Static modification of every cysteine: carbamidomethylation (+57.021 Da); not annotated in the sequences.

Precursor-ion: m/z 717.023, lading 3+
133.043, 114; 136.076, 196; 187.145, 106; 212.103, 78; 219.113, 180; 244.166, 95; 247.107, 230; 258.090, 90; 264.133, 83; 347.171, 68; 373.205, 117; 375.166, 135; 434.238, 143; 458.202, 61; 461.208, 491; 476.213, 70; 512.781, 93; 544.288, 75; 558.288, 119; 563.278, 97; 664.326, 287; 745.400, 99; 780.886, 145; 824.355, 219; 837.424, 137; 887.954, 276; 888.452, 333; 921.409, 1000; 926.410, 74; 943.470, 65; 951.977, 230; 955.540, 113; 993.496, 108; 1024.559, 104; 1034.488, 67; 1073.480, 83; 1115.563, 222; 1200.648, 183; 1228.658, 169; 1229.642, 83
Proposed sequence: (+26.02)-YGQTIRPICLPCTEGTTR, tentative
Precursor neutral mass: 2148.047 Da
Explained peaks: 434.238: y(4); 563.278: y(5); 664.326: y(6); 824.355: y(7); 921.409: y(8); 461.208: y(8)++; 1034.488: y(9); 780.886: y(13)++; 837.424: y(14)++; 887.954: y(15)++; 951.977: y(16)++; 247.107: b(2); 375.166: b(3); 476.213: b(4); 745.400: b(6); 373.205: b(6)++; 955.540: b(8); 1115.563: b(9); 558.288: b(9)++; 1228.658: b(10); 943.470: y(16)-NH3++; 458.202: b(4)-H2O; 219.113: a(2); 347.171: a(3); 1200.648: a(10); 258.090: internal PC; 133.043: immonium C(cam); 136.076: immonium Y; 888.452: y(15)++ M+1

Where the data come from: The analysed material came from Homo sapiens. Sample details: material: synovial fluid; clinical group: knee osteoarthritis. Digest: trypsin. MS/MS on Q Exactive HF-X, fragmentation by HCD.